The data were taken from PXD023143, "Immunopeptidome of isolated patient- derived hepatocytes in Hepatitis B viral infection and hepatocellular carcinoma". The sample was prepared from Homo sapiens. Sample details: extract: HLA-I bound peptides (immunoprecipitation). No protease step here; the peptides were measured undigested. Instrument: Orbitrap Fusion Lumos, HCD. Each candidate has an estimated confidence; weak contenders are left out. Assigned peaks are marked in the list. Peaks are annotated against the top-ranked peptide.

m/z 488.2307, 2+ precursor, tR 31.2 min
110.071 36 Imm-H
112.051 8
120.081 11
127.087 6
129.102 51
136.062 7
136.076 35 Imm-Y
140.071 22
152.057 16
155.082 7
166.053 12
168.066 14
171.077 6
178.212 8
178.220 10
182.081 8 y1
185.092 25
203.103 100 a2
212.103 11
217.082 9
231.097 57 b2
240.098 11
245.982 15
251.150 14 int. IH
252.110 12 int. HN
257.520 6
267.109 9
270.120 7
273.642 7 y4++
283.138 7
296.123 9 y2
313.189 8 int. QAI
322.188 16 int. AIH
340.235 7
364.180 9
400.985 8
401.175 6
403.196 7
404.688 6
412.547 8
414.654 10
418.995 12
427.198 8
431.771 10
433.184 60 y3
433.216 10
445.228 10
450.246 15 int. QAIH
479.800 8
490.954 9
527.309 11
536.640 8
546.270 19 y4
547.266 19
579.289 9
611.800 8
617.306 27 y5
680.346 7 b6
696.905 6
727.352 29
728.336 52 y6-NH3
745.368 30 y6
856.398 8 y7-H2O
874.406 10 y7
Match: TEQAIHNY (confident)
Mods: none
Elemental formula: C42H62N12O15
Backbone bonds with an ion: 7 of 7
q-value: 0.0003
Protein's organism: Homo sapiens
Measured neutral mass: 974.447 Da
Residues the ladder does not order: none